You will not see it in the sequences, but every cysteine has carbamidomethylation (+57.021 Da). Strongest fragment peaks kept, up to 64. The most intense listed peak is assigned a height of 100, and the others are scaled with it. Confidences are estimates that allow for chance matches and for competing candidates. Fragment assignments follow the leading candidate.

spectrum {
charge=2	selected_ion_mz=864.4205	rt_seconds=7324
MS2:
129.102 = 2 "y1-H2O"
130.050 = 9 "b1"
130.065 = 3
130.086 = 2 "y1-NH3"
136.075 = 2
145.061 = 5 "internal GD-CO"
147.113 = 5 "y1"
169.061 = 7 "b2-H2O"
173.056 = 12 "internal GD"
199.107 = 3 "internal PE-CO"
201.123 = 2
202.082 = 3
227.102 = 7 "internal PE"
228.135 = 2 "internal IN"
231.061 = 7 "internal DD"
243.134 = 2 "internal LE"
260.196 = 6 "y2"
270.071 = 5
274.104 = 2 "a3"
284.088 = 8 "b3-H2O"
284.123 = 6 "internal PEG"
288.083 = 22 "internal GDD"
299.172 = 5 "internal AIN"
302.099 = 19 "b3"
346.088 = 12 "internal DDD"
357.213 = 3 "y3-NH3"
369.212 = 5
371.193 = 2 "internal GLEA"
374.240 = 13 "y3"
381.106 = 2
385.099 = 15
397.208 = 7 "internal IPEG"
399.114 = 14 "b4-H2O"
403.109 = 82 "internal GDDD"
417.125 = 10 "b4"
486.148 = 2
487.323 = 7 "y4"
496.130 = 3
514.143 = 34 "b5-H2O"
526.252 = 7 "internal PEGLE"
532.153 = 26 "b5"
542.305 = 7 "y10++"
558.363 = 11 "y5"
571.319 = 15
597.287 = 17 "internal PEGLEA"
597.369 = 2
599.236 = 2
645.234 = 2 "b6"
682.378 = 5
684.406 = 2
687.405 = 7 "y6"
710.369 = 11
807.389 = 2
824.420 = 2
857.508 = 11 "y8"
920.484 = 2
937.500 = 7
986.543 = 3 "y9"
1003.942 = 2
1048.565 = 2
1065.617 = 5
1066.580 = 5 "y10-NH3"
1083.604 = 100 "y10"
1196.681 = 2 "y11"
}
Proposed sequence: (ac)-SGDDDIPEGLEAINLK - very high
PTMs: acetylation on the N-terminus
Monoisotopic mass: 1726.8261 Da
Backbone bonds with an ion: 13 of 15
Taxon: Caenorhabditis elegans
Order not fixed by the main ion series: G2-D3, G9-L10

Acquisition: The sample was taken from Caenorhabditis elegans. Proteolysis: trypsin. Which instrument and fragmentation? Q Exactive HF and HCD.